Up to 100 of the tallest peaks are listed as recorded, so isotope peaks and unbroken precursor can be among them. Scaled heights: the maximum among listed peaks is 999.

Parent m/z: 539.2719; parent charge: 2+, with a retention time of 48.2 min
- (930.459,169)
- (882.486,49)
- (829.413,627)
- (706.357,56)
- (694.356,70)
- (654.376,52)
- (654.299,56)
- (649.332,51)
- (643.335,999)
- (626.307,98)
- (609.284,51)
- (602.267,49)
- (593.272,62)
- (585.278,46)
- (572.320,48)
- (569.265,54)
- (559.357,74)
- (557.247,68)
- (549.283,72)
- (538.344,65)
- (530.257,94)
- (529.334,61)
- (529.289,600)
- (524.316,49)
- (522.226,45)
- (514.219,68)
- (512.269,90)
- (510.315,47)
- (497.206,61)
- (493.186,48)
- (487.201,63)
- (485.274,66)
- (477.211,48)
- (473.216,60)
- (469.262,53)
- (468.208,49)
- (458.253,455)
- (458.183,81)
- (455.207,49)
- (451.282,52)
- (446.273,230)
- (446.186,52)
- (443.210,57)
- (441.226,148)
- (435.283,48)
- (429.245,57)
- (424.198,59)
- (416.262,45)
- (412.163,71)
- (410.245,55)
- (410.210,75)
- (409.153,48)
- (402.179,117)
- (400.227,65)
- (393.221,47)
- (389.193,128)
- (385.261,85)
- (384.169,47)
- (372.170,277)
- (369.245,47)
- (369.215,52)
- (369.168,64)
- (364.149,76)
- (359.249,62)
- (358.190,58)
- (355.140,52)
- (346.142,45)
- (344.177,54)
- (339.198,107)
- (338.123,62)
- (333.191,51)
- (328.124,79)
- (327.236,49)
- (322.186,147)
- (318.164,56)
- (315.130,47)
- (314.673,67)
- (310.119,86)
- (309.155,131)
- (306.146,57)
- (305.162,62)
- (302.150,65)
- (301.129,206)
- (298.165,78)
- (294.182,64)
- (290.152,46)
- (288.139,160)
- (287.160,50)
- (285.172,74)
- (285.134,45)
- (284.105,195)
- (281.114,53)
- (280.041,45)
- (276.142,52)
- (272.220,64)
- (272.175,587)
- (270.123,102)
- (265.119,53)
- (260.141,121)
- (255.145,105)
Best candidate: FTWNAWPR (prob. 99%)
Mods: none
Elemental formula: C53H68N14O11
Monoisotopic mass: 1076.5192 Da
Matched intensity: 43%
Fragment assignments: 272.175 (y2+); 458.253 (y3+); 529.289 (y4+); 643.335 (y5+); 829.413 (y6+); 930.459 (y7+); 255.145 (y2-NH3+); 441.226 (y3-NH3+); 512.269 (y4-NH3+); 626.307 (y5-NH3+); 530.257 (prec-H2O++); 372.170 (internal WNA); 384.169 (internal TWN-H2O); 402.179 (internal TWN); 473.216 (internal TWNA)

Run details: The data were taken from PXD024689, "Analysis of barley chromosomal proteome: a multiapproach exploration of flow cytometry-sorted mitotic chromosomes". Sample species: Hordeum vulgare. Digestion: trypsin. The measurements were made on maXis.